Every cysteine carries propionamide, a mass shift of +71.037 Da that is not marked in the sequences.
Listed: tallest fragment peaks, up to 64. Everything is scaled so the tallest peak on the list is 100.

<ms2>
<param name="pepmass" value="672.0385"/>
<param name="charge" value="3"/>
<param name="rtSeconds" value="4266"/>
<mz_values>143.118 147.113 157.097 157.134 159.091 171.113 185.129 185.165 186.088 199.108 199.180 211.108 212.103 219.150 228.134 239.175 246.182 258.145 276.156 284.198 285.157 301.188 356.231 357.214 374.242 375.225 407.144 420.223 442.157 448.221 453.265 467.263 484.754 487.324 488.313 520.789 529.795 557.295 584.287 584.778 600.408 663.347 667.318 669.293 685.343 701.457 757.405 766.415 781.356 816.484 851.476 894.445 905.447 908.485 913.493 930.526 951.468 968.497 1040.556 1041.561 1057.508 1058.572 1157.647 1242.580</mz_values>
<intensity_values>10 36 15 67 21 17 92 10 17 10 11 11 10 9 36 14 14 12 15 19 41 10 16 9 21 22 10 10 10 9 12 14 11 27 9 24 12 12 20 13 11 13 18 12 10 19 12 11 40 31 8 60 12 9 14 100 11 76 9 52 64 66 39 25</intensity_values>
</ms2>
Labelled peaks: y1 +K (147.113), y7 (757.405), y9 +PN (968.497), y9²⁺ (484.754), y16²⁺ (851.476), b2 +TP (199.108), b9²⁺ (467.263), y9-NH3 (951.468), a2 (171.113), a3 (285.157)
Sequences that fit:
1. TPNGLILSHLPNGPTAHFK	fairly confident, 90%
Chemical formula: C92H144N26O25
Calculated monoisotopic mass: 2013.0796 Da
Intensity explained: 16%
Species: Homo sapiens
Neutral mass: 2013.094 Da
Residues the ladder does not order: T1-P2, G4-H9, P11-N12, G13-F18

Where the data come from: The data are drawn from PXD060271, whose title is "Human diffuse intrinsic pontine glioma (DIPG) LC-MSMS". The sample was taken from Homo sapiens. For digestion, trypsin was used. Measured on Q Exactive HF (HCD).